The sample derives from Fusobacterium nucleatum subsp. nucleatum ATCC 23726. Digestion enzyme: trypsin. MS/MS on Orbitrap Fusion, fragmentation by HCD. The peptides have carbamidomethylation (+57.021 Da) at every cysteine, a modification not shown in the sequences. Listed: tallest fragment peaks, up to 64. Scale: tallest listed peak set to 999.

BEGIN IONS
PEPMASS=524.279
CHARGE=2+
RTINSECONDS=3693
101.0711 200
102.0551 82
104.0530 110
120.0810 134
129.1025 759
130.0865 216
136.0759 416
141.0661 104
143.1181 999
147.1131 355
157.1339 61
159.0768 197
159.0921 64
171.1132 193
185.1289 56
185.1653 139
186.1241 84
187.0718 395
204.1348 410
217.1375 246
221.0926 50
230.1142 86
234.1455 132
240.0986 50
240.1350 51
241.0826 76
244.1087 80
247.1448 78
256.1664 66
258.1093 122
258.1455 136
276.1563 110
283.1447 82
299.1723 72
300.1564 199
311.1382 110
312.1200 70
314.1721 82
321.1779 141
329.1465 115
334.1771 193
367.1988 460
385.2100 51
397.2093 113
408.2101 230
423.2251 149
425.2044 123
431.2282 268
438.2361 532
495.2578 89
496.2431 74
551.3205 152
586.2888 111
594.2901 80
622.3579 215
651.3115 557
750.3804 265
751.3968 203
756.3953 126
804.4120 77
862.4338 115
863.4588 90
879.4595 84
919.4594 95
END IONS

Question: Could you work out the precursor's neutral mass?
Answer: The expression (m/z − 1.00728) × 2 evaluates to 1046.543 Da.

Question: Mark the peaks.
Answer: 102.0551 is immonium E | 120.0810 is immonium F | 129.1025 is y1-H2O+ | 130.0865 is y1-NH3+ | 136.0759 is immonium Y | 147.1131 is y1+ | 258.1455 is y2-H2O+ | 276.1563 is y2+ | 423.2251 is y3+ | 586.2888 is y4+ | 756.3953 is y6+ | 919.4594 is y7+

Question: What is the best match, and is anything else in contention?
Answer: KYGIYFEK, very high, 99%
Looks chimeric with: GELVGWSSSK [z=2] - 187.0718 is b2+ | 234.1455 is y2+ | 300.1564 is b3+ | 321.1779 is y3+ | 408.2101 is y4+ | 594.2901 is y5+ | 651.3115 is y6+ | 750.3804 is y7+ | 863.4588 is y8+